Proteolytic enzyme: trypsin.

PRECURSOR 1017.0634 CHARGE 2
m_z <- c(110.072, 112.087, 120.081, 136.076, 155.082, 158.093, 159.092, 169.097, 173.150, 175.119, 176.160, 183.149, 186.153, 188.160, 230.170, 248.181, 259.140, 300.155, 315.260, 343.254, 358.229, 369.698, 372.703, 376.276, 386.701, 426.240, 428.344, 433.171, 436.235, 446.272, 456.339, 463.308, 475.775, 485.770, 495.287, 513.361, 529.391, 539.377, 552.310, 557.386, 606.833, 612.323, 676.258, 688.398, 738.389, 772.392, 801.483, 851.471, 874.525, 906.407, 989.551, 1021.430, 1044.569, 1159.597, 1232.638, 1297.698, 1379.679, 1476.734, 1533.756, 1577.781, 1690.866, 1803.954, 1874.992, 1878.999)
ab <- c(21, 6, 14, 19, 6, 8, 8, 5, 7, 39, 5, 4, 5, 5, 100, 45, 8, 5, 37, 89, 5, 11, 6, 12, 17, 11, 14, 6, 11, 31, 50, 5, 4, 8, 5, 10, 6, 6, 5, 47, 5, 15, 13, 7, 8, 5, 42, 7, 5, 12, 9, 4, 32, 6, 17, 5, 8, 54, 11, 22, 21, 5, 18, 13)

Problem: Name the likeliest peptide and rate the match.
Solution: [TMT6plex]-LITPGYDQDILEGITR - almost certain

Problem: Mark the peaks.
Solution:
y1	175.119
y4	446.272
y6	688.398
y7	801.483
y9	1044.569
y10	1159.597
y12	1379.679
y13	1476.734
y14	1577.781
y15	1690.866
b1	343.254
b2	456.339
b3	557.386
b6	874.525
b7	989.551
b9	1232.638
y1-NH3	158.093
y2-NH3	259.140
b3-H2O	539.377
a1	315.260
a2	428.344
a3	529.391
internal PG	155.082
internal LEG	300.155
internal PGYD	433.171
internal PGYDQD	676.258
immonium R-NH3	112.087
immonium Y	136.076
whole tag	230.170

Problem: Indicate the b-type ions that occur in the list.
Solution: b1, b2, b3, b6, b7 and b9.

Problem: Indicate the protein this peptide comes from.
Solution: Branched-chain-amino-acid aminotransferase (ilvE, Q31PG0), residues 204 to 219.